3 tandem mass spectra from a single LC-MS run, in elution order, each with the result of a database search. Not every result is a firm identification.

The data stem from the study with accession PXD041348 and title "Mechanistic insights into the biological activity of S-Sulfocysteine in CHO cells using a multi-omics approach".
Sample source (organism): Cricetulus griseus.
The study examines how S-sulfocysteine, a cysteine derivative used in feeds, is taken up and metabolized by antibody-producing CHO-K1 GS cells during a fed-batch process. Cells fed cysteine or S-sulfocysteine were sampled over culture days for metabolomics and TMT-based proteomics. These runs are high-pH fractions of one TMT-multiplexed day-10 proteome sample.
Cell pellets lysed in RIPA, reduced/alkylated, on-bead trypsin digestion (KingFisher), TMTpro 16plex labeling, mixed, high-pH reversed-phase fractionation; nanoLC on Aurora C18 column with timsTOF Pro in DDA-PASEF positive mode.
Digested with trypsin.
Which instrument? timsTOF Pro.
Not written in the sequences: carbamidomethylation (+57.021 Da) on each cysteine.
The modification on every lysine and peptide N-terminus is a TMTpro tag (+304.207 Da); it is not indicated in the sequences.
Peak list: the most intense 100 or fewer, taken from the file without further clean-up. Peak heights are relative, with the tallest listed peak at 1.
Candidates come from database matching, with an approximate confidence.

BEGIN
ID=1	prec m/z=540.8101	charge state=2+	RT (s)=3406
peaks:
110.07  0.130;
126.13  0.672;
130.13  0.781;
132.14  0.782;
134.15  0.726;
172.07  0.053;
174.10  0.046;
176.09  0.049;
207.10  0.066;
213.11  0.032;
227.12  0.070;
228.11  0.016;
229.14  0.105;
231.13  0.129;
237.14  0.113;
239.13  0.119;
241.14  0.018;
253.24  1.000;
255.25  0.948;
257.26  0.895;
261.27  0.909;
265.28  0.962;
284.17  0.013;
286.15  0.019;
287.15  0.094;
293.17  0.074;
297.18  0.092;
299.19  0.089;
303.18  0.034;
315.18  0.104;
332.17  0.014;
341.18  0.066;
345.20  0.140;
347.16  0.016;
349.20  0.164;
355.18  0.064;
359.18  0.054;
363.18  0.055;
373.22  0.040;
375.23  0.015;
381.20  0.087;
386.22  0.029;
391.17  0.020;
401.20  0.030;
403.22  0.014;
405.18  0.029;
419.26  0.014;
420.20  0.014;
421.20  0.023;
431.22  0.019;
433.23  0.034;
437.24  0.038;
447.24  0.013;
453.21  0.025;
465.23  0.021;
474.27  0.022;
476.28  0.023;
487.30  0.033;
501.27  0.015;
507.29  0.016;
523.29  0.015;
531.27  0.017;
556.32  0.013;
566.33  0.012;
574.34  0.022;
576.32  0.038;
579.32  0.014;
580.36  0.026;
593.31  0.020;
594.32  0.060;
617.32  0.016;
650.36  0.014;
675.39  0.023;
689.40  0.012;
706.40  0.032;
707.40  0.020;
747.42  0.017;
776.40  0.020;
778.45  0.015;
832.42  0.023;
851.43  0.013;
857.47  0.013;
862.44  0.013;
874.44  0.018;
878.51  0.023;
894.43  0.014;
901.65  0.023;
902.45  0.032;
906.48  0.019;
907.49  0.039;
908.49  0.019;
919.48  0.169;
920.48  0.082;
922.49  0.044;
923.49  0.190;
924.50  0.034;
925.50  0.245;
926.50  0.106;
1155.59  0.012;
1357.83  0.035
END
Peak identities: 303.18: y2, 487.30: y4, 574.34: y5, 507.29: b2, 594.32: b3, 778.45: b5, 286.15: y2-NH3, 556.32: y5-H2O, 576.32: b3-H2O, 689.40: b4-H2O, 566.33: a3, 126.13: reporter ion, 130.13: reporter ion, 132.14: reporter ion, 134.15: reporter ion
Rank 1: AMSIAQR, fair

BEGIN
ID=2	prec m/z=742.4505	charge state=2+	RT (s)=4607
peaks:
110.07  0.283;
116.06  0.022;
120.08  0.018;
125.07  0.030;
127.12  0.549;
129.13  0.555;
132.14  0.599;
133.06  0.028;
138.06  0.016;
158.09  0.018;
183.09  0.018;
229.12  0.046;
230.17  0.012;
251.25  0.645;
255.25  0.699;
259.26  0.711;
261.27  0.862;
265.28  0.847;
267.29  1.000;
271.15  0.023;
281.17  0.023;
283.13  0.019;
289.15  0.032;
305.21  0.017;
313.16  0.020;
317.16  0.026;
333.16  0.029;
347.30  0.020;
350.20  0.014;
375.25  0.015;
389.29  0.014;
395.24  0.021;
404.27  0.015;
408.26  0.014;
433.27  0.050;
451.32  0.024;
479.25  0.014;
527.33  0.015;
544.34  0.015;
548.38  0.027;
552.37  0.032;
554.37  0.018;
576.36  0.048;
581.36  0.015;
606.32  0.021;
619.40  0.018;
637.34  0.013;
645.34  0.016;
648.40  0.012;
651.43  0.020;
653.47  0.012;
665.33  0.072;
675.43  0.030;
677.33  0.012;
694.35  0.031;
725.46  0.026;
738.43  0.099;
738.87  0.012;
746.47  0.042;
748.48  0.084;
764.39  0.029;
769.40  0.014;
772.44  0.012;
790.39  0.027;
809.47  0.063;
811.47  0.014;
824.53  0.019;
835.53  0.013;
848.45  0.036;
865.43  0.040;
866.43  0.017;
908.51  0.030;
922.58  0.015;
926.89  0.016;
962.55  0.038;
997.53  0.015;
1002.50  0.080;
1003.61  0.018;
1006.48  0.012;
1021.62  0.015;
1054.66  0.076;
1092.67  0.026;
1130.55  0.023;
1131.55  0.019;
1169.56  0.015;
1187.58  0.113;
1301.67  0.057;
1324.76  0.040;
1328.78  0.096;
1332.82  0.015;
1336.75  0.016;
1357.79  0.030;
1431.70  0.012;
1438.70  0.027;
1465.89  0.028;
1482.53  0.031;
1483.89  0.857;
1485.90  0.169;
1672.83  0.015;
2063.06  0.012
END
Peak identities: 451.32: y1, 738.43: y4, 809.47: y5, 1021.62: y7, 1092.67: y8, 576.36: b3, 675.43: b4, 746.47: b5, 962.55: b7, 1003.61: y7-H2O, 1483.89: p, 305.21: intact tag, 127.12: reporter ion, 129.13: reporter ion, 132.14: reporter ion
Rank 1: SALVASEAK, good
Formula: C53[13C]14H116N12[15N]4O20
Calculated mass: 1482.8903 Da
Backbone bonds with an ion: 7 of 8

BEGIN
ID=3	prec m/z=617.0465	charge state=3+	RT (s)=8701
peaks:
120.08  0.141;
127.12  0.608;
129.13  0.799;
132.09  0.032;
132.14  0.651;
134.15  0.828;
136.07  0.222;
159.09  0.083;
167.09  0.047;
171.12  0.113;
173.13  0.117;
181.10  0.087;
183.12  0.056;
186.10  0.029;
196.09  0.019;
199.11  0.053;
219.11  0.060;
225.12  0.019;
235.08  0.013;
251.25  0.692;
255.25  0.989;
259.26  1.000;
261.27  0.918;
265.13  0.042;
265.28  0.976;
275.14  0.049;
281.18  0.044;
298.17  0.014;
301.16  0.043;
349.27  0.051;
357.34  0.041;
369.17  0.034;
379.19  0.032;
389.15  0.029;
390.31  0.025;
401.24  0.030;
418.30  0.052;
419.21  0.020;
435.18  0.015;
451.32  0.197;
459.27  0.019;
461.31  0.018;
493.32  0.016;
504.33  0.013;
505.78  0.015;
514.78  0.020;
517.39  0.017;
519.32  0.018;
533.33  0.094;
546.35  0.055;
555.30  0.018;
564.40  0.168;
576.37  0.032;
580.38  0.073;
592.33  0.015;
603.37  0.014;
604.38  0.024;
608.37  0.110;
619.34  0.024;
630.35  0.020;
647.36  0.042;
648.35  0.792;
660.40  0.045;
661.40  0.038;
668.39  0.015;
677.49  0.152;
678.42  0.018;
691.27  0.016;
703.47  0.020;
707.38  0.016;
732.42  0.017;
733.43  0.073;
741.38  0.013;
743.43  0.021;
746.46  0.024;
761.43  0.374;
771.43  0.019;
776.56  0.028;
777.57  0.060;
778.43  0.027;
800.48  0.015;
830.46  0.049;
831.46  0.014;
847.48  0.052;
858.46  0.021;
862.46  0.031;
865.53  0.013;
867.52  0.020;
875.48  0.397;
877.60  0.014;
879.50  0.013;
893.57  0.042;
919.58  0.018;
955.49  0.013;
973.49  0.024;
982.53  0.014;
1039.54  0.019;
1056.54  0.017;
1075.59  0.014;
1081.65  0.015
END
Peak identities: 451.32: y1, 564.40: y2, 677.49: y3, 776.56: y4, 877.60: y5, 418.30: b1, 533.33: b2, 648.35: b3, 761.43: b4, 875.48: b5, 630.35: b3-H2O, 743.43: b4-H2O, 858.46: b5-NH3, 955.49: b6-NH3, 1056.54: b7-NH3, 390.31: a1, 847.48: a5, 127.12: reporter ion, 129.13: reporter ion, 132.14: reporter ion, 134.15: reporter ion
Rank 1: LDDINPTVLIK, firm
Formula: C72[13C]14H147N15[15N]4O24
Calculated mass: 1848.1217 Da
Backbone bonds with an ion: 10 of 10